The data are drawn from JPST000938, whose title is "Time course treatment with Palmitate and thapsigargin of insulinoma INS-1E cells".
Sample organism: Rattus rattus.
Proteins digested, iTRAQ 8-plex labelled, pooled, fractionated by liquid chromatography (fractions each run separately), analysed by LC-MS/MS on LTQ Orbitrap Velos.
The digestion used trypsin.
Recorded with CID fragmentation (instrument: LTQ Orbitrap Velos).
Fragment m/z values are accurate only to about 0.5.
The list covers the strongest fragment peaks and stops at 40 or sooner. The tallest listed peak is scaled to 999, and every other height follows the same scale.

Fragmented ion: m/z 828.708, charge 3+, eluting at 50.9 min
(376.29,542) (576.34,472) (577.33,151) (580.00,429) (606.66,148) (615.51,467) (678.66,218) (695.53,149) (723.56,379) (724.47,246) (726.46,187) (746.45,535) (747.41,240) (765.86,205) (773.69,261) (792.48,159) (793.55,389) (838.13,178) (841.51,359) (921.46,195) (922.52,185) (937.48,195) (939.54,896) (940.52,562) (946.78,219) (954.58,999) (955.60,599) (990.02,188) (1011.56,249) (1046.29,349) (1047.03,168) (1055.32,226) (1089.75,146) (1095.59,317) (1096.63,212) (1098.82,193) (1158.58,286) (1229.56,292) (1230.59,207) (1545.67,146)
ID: [+304.2054]-NGSYDIGM[+15.9949]AC[+57.0215]GVESM[+15.9949]SLSNR
Est. probability: 99%
Chemical formula: C92[13C]7H162N29[15N]O38S3; Protein: 3-ketoacyl-CoA thiolase A, peroxisomal (Acaa1a, P21775); Residues: 149-168
Matched peaks:
mz,ion
376.29,y3
576.34,y5
577.33,y5 isotope
580.00,b8^2+
615.51,b9^2+
695.53,b10^2+
723.56,y6
726.46,b4
765.86,y14^2+
773.69,b12^2+
792.48,y7-H2O
838.13,b13^2+
841.51,b5
921.46,y8-H2O
937.48,b6-NH3
939.54,y8
940.52,y8 isotope
954.58,b6
955.60,b6 isotope
1011.56,b7
1046.29,b17-H2O^2+
1055.32,b17^2+
1089.75,b18-H2O^2+
1095.59,y10
1096.63,y10 isotope
1098.82,b18^2+
1158.58,b8
1229.56,b9
1230.59,b9 isotope
1545.67,b12